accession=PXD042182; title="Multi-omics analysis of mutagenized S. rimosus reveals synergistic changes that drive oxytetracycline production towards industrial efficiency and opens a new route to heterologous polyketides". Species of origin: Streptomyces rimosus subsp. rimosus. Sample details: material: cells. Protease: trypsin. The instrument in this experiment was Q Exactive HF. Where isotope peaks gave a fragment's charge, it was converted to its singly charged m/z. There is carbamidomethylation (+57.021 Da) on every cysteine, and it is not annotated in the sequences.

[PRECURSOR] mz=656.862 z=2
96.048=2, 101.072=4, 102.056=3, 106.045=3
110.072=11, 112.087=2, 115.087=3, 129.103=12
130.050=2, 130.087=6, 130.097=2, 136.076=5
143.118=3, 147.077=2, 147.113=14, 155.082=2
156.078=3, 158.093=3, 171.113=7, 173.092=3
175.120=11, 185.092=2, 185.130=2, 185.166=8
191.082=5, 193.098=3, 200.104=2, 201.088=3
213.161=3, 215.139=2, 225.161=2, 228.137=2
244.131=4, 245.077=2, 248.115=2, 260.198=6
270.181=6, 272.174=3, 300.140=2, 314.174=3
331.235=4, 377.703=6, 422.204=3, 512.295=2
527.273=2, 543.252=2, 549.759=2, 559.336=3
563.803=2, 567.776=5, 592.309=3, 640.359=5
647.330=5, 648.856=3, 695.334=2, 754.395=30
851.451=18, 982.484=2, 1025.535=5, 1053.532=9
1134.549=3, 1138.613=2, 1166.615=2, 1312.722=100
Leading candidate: TAAHM(+15.99)LLDRLR (0.98)
Modified residues: oxidation on M5; Calculated monoisotopic mass: 1311.7081 Da; Explained intensity: 48%; Bond coverage: 5 of 10; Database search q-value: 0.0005; Protein: HTH-type transcriptional regulator DegA (degA3, A0ABY3Z9K8); Position in protein: 346-356; Neutral mass: 1311.709 Da; Order taken from the database: T1-A2, H4-L7, D8-R9
Ion assignments:
110.07 imm H
112.09 imm R-17
155.08 b2-18
158.09 y1-17
173.09 b2
175.12 y1
244.13 b3
377.70 b7(2+)
559.34 y4
754.40 b7
1025.54 b9
1138.61 b10
1312.72 p